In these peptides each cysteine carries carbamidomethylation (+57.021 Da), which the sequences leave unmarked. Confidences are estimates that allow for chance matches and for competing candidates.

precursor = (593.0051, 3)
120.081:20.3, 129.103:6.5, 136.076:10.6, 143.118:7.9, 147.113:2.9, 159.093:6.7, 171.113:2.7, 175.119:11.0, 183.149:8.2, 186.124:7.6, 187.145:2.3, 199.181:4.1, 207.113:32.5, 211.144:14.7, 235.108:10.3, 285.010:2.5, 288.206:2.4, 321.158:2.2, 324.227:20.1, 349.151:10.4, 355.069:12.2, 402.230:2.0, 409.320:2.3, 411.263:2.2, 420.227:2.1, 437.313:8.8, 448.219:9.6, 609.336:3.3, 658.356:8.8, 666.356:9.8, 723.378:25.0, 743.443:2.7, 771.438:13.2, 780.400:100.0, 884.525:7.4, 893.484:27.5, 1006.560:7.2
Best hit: SFNVPLLLLGGGGYTIR
How sure: firm, 99%
Chemical formula: C83H133N21O22
Calculated monoisotopic mass: 1775.9934 Da
Precursor error: +0.0 ppm
Backbone bonds with an ion: 12 of 16
Observed mass: 1775.993 Da
Order not shown by the fragments: S1-F2, P5-L6, G13-T15
Fragment ions: imm. F (120.081); imm. Y (136.076); internal-LG-CO (143.118); internal-LG (171.113); y1 (175.119); internal-PL-CO (183.149); y3-H2O++ (186.124); a2 (207.113); internal-PL (211.144); b2 (235.108); y2 (288.206); a3 (321.158); internal-PLL (324.227); b3 (349.151); a4 (420.227); internal-PLLL (437.313); b4 (448.219); y5 (609.336); b6 (658.356); y6 (666.356); y7 (723.378); a7 (743.443); b7 (771.438); y8 (780.400); b8 (884.525); y9 (893.484); y10 (1006.560)

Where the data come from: Digested with trypsin. Spectra were acquired on Q Exactive.